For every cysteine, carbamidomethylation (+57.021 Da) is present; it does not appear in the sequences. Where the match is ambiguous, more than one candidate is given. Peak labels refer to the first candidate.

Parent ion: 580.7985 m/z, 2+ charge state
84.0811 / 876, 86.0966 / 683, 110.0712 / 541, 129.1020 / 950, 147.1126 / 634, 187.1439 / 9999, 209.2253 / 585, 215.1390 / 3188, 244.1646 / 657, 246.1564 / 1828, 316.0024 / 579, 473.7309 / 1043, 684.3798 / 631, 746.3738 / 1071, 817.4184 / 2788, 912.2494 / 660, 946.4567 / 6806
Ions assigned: y2 246.1564, y6 746.3738, y7 817.4184, y8 946.4567, y8^2 473.7309, b2 215.1390, a2 187.1439, imm(K-NH3) 84.0811, imm(L/I) 86.0966
Possible sequences:
* TIEANEKEAR (confidence 90%)
Modifications: none | Molecular formula: C47H81N15O19 | Neutral mass: 1159.582 Da

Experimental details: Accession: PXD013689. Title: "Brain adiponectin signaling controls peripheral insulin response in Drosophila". The biological source of the sample is Drosophila melanogaster. The sample: material: whole larvae lysate; extract: anti-Myc immunoprecipitation. Proteins were cut into peptides with trypsin. The mass spectrometer used for acquisition was Q Exactive.